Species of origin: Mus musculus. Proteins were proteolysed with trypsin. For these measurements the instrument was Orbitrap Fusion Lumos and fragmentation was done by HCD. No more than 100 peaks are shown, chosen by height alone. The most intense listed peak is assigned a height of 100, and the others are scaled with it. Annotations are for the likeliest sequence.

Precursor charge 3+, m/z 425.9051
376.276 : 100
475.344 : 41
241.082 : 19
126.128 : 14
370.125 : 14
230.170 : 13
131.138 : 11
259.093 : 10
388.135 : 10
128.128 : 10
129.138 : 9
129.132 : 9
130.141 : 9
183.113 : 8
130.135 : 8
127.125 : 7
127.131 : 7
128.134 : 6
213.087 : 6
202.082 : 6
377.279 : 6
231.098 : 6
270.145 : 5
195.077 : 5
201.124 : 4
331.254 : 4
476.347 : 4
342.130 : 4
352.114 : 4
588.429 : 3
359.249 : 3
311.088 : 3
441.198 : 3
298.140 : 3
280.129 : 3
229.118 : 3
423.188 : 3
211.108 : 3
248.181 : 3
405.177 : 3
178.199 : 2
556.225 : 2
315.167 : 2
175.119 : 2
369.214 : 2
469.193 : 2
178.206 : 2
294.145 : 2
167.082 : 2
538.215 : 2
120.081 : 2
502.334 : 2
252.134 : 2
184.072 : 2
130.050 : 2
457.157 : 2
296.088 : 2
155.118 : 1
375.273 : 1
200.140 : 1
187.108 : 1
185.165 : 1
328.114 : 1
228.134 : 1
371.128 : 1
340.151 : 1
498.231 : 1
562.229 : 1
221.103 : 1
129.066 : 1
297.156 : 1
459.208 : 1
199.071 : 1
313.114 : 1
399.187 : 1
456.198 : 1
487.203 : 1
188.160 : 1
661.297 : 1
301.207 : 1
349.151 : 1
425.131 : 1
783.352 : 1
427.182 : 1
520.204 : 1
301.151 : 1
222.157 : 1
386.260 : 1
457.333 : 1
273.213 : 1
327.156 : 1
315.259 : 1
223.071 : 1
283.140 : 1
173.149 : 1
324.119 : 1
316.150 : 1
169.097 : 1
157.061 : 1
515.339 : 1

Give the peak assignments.
376.276 [y1], 475.344 [y2], 588.429 [y3], 259.093 [b2], 388.135 [b3], 487.203 [b4], 359.249 [y1-NH3], 457.333 [y2-H2O], 241.082 [b2-H2O], 370.125 [b3-H2O], 469.193 [b4-H2O], 556.225 [b5-H2O], 783.352 [b7-H2O], 231.098 [a2], 459.208 [a4], 169.097 [internal VS-H2O], 184.072 [internal SN-H2O], 187.108 [internal VS], 200.140 [internal NL-CO], 201.124 [internal EV-CO], 202.082 [internal SN], 211.108 [internal EV-H2O], 228.134 [internal NL], 229.118 [internal EV], 283.140 [internal VSN-H2O], 297.156 [internal SNL-H2O], 298.140 [internal EVS-H2O], 301.151 [internal VSN], 315.167 [internal SNL], 316.150 [internal EVS], 230.170 [cleaved tag], 126.128 [reporter ion], 127.125 [reporter ion], 127.131 [reporter ion], 128.128 [reporter ion], 128.134 [reporter ion], 129.132 [reporter ion], 129.138 [reporter ion], 130.135 [reporter ion], 130.141 [reporter ion], 131.138 [reporter ion], 371.128 [b3-H2O M+1], 377.279 [y1 M+1], 476.347 [y2 M+1]

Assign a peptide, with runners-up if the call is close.
EEEVSNLVK(+229.16) - 99%

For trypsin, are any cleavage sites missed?
No, none.